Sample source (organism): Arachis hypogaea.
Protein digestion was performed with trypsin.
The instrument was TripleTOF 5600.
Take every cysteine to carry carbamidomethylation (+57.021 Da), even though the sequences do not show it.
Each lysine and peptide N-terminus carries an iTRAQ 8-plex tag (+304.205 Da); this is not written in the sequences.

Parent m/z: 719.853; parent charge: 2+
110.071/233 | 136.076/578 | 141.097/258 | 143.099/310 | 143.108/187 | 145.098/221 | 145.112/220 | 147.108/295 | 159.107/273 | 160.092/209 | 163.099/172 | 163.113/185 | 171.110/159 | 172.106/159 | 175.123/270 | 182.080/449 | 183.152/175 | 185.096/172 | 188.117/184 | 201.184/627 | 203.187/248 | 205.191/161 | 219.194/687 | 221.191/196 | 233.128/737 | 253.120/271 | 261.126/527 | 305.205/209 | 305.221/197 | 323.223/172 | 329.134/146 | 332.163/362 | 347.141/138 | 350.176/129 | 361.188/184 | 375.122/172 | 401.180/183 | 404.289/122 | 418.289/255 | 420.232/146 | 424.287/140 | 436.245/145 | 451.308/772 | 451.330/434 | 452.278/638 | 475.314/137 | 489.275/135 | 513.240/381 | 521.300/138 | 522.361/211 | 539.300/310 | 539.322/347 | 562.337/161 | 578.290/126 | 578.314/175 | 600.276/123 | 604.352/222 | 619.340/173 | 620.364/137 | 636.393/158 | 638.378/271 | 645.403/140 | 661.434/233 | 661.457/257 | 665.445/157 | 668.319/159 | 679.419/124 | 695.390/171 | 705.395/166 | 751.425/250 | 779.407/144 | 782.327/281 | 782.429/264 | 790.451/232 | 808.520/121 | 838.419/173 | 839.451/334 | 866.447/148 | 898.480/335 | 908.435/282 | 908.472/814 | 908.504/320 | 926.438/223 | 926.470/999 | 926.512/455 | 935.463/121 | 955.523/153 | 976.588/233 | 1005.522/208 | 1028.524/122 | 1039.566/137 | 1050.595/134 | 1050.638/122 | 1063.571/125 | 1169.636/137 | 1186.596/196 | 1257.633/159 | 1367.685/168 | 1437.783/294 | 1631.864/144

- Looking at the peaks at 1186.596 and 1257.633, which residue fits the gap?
  The two peaks differ by 71.037; this matches alanine (A), residue mass 71.037.

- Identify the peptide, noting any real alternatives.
  FSVGSGSPYAY
Confidence: almost certain, 99%

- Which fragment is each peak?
  908.472 -> b7-H2O, 452.278 -> b1, 136.076 -> imm. Y, 182.080 -> y1, 839.451 -> b6, 253.120 -> y2, 638.378 -> b3, 782.429 -> b5, 1005.522 -> b8-H2O, 1186.596 -> b9, 1257.633 -> b10, 424.287 -> a1, 521.300 -> b2-H2O, 620.364 -> b3-H2O

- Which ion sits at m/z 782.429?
  You are looking at b5 at m/z 782.429, which corresponds to the first 5 residues (FSVGS), charge 1+.